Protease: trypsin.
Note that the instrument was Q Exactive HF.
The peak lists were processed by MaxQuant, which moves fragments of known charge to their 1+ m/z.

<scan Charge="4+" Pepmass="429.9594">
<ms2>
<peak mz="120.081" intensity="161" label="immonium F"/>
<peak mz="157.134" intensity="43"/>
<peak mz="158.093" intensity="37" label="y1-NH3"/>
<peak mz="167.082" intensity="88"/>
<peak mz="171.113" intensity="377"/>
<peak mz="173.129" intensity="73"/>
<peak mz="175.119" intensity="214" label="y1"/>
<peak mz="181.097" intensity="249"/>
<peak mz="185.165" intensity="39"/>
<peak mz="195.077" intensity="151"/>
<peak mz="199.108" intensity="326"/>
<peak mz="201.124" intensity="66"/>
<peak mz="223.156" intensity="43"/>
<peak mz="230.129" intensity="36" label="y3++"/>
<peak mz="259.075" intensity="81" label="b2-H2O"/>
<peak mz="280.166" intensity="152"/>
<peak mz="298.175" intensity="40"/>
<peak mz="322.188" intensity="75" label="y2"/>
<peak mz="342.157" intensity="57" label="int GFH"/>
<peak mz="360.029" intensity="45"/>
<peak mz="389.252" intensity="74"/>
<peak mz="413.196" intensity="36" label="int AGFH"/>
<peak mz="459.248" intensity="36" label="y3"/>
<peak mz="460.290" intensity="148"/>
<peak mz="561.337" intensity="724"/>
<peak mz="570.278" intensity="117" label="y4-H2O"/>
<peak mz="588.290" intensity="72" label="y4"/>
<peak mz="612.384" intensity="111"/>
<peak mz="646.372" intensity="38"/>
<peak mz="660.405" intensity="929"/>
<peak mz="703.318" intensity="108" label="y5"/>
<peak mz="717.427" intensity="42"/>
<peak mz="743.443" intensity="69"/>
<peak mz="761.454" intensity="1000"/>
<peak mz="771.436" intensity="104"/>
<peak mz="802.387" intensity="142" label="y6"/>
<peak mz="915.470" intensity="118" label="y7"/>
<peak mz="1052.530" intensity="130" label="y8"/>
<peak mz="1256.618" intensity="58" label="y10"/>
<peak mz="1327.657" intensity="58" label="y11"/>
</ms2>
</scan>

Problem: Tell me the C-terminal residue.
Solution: Arginine (R)

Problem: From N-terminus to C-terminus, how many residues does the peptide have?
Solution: 14 residues in total.

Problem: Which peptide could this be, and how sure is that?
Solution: EM(ox)LAGFHLVDEHFR (0.99)

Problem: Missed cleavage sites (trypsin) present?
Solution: Missed cleavages: none.

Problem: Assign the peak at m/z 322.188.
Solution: m/z: 322.188 | Ion: y2 | Description: the last 2 residues (FR), charge 1+

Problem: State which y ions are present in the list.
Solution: y1, y2, y3, y4, y5, y6, y7, y8, y10 and y11.

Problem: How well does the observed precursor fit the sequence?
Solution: Error -0.3 ppm vs. calculated m/z 429.9595.